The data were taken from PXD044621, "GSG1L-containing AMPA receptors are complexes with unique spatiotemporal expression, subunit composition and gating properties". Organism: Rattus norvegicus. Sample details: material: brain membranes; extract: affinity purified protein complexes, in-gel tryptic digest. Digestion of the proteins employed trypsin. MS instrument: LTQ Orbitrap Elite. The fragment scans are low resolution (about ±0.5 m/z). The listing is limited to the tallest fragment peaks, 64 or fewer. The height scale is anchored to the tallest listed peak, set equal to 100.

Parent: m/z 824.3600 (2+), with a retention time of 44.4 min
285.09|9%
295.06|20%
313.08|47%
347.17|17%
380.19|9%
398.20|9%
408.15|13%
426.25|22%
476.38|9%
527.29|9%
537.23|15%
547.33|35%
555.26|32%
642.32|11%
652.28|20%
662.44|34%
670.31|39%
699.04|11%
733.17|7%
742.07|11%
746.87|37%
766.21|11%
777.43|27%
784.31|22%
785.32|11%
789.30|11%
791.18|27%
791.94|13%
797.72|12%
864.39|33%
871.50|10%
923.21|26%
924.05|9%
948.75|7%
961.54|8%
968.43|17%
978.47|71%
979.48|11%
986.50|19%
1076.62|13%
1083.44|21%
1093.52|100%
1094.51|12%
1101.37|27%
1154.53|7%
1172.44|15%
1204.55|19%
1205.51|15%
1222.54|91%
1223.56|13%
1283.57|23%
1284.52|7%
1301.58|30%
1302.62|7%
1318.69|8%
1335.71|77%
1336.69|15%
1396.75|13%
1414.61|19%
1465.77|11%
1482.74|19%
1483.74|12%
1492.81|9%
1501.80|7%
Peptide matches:
1) [+27.9949]-HFLEDNSDDAELSK - 75%
2) something unlisted - 25%
Neutral mass: 1646.705 Da
Matched peaks:
m/z 285.09: a2
m/z 295.06: b2-H2O
m/z 313.08: b2
m/z 347.17: y3
m/z 398.20: a3
m/z 408.15: b3-H2O
m/z 426.25: b3
m/z 476.38: y4
m/z 527.29: a4
m/z 537.23: b4-H2O
m/z 547.33: y5
m/z 555.26: b4
m/z 642.32: a5
m/z 652.28: b5-H2O
m/z 662.44: y6
m/z 670.31: b5
m/z 742.07: y13^2
m/z 777.43: y7
m/z 784.31: b6
m/z 785.32: b6 iso1
m/z 864.39: y8
m/z 871.50: b7
m/z 961.54: y9-NH3
m/z 968.43: b8-H2O
m/z 978.47: y9
m/z 979.48: y9 iso1
m/z 986.50: b8
m/z 1083.44: b9-H2O
m/z 1093.52: y10
m/z 1094.51: y10 iso1
m/z 1101.37: b9
m/z 1154.53: b10-H2O
m/z 1172.44: b10
m/z 1204.55: y11-H2O
m/z 1222.54: y11
m/z 1223.56: y11 iso1
m/z 1283.57: b11-H2O
m/z 1301.58: b11
m/z 1302.62: b11 iso1
m/z 1318.69: y12-NH3
m/z 1335.71: y12
m/z 1336.69: y12 iso1
m/z 1414.61: b12
m/z 1482.74: y13
m/z 1483.74: y13 iso1
m/z 1501.80: b13